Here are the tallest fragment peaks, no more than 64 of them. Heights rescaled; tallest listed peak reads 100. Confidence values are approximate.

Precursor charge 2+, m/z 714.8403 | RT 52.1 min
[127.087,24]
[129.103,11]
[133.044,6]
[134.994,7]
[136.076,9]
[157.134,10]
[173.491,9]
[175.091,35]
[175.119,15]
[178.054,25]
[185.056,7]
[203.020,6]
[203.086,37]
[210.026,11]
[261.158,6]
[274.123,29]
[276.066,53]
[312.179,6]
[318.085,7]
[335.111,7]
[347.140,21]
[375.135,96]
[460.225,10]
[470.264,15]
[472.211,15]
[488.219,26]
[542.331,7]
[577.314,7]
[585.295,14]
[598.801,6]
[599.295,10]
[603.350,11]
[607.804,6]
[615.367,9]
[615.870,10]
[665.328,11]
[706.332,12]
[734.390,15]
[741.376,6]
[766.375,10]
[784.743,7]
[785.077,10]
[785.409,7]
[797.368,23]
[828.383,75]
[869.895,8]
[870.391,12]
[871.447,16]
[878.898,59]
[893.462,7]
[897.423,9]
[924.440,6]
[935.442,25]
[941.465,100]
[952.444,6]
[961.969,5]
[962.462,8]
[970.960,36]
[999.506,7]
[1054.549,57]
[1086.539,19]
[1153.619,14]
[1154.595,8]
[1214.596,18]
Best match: C(cam)DVIINELC(cam)HR
Est. probability: 99%
Modifications: carbamidomethylation on C1 and carbamidomethylation on C9
Formula: C58H97N19O19S2
Calculated mass: 1427.6650 Da
Precursor error: +0.8 ppm
Intensity explained: 49%
Bond coverage: 8 of 10
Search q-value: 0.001
Precursor neutral mass: 1427.666 Da
Cleavage: one end was not made by the enzyme
Residues the ladder does not order: C1-D2, N6-E7
What each peak is: 941.465 -> y7+ | 375.135 -> b3+ | 828.383 -> y6+ | 1054.549 -> y8+ | 276.066 -> b2+ | 274.123 -> int LC(cam) | 488.219 -> b4+ | 347.140 -> a3+ | 175.119 -> y1+ | 470.264 -> int IINE | 472.211 -> y3+ | 585.295 -> y4+ | 1153.619 -> y9+ | 706.332 -> prec-NH3++ | 460.225 -> a4+ | 577.314 -> y9++ | 133.044 -> a1+ | 312.179 -> y2+ | 924.440 -> y7-NH3+

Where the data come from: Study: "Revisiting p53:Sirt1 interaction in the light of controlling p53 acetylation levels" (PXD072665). Biological source: Homo sapiens. The sample: material: recombinant acetylated p53 with Sirt1; genotype: p53 wild type (tetrameric), acetylated by p300; treatment: Sirt1 deacetylation with NAD+; time: 0 min after Sirt1 addition; extract: ArgC digest. Peptide fragmentation: HCD.